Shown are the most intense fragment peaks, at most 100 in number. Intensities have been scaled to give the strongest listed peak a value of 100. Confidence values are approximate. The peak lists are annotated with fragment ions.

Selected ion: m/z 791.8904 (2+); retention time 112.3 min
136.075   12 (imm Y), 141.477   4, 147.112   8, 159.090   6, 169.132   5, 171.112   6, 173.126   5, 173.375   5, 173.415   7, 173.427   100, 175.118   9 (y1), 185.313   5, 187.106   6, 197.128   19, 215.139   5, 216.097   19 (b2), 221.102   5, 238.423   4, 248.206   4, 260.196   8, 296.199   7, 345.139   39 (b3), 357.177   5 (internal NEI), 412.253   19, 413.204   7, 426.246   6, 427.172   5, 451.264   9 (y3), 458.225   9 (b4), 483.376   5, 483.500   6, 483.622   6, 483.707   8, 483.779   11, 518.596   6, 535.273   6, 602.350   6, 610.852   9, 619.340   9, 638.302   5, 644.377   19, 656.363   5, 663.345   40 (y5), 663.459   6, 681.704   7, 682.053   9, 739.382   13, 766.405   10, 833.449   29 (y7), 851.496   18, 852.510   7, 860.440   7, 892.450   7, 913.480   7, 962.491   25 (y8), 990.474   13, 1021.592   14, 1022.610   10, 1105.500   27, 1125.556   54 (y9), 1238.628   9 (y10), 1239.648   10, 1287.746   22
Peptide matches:
1) TNEIYEGIPDYLR - confident, 99%
Modifications: none
Elemental formula: C71H107N17O24
Error: -0.8 ppm
Cleavages seen: 8 of 12
Species: Enterocloster hominis
Precursor neutral mass: 1581.766 Da
Order taken from the database: T1-N2, G7-I8, P9-D10, Y11-L12

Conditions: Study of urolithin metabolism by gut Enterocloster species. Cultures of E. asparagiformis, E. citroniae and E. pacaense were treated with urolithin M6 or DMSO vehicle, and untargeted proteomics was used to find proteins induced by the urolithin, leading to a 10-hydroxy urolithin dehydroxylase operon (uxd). Conditions of this sample: material: cell lysate; treatment: vehicle (DMSO); time: 4 h. The protease used was trypsin. Analysis was carried out on Orbitrap Fusion.